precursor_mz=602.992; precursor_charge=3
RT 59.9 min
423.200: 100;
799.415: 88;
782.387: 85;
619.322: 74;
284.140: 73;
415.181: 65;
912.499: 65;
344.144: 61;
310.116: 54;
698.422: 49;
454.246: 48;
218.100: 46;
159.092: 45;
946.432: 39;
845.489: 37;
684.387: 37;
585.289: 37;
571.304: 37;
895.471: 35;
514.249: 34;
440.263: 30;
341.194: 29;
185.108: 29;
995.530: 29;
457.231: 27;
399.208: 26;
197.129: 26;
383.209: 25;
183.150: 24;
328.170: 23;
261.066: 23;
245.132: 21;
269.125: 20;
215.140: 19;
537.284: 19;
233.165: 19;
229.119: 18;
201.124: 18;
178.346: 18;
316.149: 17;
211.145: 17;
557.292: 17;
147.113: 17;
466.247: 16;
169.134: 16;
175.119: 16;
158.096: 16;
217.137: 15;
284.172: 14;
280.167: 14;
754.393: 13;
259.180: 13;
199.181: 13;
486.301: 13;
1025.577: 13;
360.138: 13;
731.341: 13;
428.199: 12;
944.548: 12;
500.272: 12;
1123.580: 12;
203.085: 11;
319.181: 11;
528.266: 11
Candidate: (carb)-EHLPVYIIDLMVGHK - 0.80
Fragment assignments: 147.113 is y1 | 284.172 is y2 | 341.194 is y3 | 440.263 is y4 | 571.304 is y5 | 684.387 is y6 | 799.415 is y7 | 912.499 is y8 | 1025.577 is y9 | 310.116 is b2 | 423.200 is b3 | 619.322 is b5 | 782.387 is b6 | 895.471 is b7 | 1123.580 is b9 | 754.393 is a6

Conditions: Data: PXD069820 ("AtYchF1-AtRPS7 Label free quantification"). The sample was sourced from Arabidopsis thaliana. Recorded for this sample: material: whole seedlings; time: 11 days old. The proteins underwent trypsin digestion. Instrument: Orbitrap Fusion Lumos, HCD.